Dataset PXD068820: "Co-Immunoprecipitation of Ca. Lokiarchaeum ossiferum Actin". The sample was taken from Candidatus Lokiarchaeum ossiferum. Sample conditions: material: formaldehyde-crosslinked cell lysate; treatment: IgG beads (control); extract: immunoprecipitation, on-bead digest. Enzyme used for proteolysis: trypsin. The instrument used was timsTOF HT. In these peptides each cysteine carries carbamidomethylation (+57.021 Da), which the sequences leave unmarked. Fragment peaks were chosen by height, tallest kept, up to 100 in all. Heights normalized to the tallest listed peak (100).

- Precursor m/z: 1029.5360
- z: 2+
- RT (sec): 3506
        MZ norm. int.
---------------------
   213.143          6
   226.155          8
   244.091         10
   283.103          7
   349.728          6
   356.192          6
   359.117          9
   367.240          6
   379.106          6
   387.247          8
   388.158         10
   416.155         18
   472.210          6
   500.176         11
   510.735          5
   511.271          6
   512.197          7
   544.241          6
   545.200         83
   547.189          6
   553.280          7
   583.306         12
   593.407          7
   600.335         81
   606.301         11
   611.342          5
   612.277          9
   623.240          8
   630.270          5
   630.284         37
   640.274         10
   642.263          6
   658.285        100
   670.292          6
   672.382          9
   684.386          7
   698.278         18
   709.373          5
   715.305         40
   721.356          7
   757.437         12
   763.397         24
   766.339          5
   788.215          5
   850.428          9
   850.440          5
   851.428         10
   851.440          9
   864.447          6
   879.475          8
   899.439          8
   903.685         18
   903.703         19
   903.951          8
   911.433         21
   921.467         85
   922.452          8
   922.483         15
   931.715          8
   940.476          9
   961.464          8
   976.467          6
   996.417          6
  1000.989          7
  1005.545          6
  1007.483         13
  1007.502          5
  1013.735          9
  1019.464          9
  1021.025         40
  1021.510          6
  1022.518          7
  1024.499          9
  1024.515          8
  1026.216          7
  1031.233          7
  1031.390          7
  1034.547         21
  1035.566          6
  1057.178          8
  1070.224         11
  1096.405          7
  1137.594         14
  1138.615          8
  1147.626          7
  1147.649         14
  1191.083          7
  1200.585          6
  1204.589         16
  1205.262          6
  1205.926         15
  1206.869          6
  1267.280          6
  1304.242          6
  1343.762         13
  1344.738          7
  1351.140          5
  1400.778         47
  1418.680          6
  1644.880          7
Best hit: WDNEIGPVLIASYPENLK (prob. 99%)
Modifications: none | Chemical formula: C95H144N22O29 | Monoisotopic mass: 2057.0470 Da | Matched intensity: 57% | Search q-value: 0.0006 | Species: Candidatus Lokiarchaeum | Measured neutral mass: 2057.057 Da
Assigned peaks: 244.091 [int. NE], 388.158 [a3], 416.155 [b3], 545.200 [b4], 583.306 [y5-NH3], 600.335 [y5], 630.284 [a5], 640.274 [b5-H2O], 658.285 [b5], 672.382 [y12++], 698.278 [b6-NH3], 715.305 [b6], 757.437 [y14++], 763.397 [y6], 850.428 [y7], 851.428 [y7 iso1], 911.433 [b8], 921.467 [y8], 1007.483 [b9-NH3], 1021.025 [precursor-NH3++], 1024.515 [b9], 1034.547 [y9], 1137.594 [b10], 1147.626 [y10], 1343.762 [y12], 1400.778 [y13]